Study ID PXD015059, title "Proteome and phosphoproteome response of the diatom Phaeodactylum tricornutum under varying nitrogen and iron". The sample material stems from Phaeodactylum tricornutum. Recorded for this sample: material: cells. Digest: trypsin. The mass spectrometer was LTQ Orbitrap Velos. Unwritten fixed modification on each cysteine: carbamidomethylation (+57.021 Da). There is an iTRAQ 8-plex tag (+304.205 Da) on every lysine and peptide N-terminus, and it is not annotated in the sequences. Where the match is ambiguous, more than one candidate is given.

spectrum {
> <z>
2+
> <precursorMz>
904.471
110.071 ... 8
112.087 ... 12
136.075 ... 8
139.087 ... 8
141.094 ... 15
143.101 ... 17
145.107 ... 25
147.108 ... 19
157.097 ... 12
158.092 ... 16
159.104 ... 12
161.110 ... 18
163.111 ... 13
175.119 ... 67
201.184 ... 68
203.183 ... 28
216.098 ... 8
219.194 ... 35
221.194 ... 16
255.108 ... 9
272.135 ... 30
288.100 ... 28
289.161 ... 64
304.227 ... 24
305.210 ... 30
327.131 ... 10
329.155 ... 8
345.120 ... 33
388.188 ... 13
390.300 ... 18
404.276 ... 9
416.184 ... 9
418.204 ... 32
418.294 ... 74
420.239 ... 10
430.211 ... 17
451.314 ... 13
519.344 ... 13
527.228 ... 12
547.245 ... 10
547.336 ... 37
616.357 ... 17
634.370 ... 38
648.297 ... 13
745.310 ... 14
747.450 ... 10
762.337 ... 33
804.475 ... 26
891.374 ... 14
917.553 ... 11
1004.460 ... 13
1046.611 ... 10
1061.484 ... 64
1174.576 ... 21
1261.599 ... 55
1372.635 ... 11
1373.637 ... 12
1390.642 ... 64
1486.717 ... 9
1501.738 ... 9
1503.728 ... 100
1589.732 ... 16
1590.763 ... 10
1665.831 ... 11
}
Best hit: LESIGLENTEENR 0.99
Modified residues: only the fixed ones; Chemical formula: C68[13C]7H126N21[15N]O29; Bond coverage: 12 of 12; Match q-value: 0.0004; Neutral mass: 1806.927 Da; Residues the ladder does not order: none
Interpreted peaks: 175.12 [y1], 289.16 [y2], 418.20 [y3], 547.25 [y4], 648.30 [y5], 762.34 [y6], 891.37 [y7], 1004.46 [y8], 1061.48 [y9], 1174.58 [y10], 1261.60 [y11], 1390.64 [y12], 418.29 [b1], 547.34 [b2], 634.37 [b3], 747.45 [b4], 804.48 [b5], 917.55 [b6], 1046.61 [b7], 158.09 [y1-NH3], 272.14 [y2-NH3], 745.31 [y6-NH3], 1372.64 [y12-H2O], 616.36 [b3-H2O], 390.30 [a1], 519.34 [a2], 216.10 [int NT], 112.09 [Imm-R-NH3], 305.21 [whole tag], 1373.64 [y12-H2O 13C]